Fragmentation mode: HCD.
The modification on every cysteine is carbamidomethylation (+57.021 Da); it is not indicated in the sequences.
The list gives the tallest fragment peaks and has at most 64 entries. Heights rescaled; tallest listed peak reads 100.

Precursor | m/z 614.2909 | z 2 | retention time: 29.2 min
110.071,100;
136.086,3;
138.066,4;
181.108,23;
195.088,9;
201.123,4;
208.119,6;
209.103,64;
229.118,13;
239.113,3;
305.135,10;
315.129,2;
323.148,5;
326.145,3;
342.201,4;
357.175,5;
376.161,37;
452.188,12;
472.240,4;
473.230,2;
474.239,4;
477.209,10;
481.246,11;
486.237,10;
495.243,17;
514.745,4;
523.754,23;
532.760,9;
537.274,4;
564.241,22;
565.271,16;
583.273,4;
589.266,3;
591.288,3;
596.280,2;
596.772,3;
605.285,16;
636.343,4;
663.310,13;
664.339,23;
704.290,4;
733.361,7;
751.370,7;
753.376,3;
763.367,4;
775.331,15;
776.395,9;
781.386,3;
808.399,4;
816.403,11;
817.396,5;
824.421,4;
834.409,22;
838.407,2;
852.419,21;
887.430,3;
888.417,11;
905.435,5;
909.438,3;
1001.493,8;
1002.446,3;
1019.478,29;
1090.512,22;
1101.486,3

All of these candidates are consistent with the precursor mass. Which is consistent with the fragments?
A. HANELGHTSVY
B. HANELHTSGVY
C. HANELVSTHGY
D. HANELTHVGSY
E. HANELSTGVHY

Final answer: C, HANELVSTHGY.

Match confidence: 99%
Labelled peaks: 110.071 H immonium; 181.108 a2; 195.088 int HG; 209.103 b2; 239.113 int TH; 305.135 b3-H2O; 315.129 int ANE; 323.148 b3; 326.145 int STH; 342.201 int ELV; 357.175 int NEL; 376.161 y3; 452.188 b4; 477.209 y4; 486.237 b9-H2O++; 495.243 b9++; 514.745 b10-H2O++; 523.754 b10++; 537.274 a5; 564.241 y5; 565.271 b5; 605.285 precursor-H2O++; 636.343 a6; 663.310 y6; 664.339 b6; 733.361 b7-H2O; 751.370 b7; 776.395 y7; 824.421 a8; 834.409 b8-H2O; 852.419 b8; 887.430 y8-H2O; 905.435 y8; 1002.446 y9-NH3; 1019.478 y9; 1090.512 y10